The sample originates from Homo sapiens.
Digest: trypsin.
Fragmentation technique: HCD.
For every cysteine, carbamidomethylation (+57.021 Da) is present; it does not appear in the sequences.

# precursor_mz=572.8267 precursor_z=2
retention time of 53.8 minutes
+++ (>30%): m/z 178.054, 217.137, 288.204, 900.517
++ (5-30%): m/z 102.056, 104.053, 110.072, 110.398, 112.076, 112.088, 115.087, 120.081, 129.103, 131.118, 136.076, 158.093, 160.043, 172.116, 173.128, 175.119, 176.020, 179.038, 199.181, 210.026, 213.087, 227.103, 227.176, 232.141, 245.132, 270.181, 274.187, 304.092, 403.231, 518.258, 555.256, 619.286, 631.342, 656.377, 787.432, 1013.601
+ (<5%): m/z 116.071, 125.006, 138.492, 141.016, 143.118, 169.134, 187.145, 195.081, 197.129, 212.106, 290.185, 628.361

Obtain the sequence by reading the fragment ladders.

Precursor m/z 572.8267 at 2+ works out to 1143.639 Da neutral mass.

Stepping through the y ions from the C-terminus, beginning from water plus a proton (19.018):
y1 175.119: +156.101 = R
y2 288.204: +113.085 = L/I
y3 403.231: +115.027 = D
y4 518.258: +115.027 = D
y5 631.342: +113.084 = L/I
y(n) 787.432: +156.090 = a gap (could be R, or G + V, in either order)
y(n) 900.517: +113.085 = L/I
y(n) 1013.601: +113.084 = L/I
From: last y ion; to: whole peptide (MH+); difference: 131.05 = M

Partial sequence: MLL{156.090}LDDLR. Leu and Ile weigh the same, so both are written L.

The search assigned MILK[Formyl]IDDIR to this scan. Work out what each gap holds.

156.090 Da is K[Formyl], whose residues add up to 156.090.
Total: 1143.632 Da calculated, 1143.639 Da from the precursor.

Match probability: 0.90
Labelled peaks:
y1+ 175.12
y2+ 288.20
y3+ 403.23
y4+ 518.26
y5+ 631.34
y6+ 787.43
y7+ 900.52
y8+ 1013.60
b2+ 245.13
y1-NH3+ 158.09
a2+ 217.14
IL-CO internal 199.18
IL internal 227.18
LK[Formyl] internal 270.18
imm(M) 104.05
imm(R-NH3) 112.09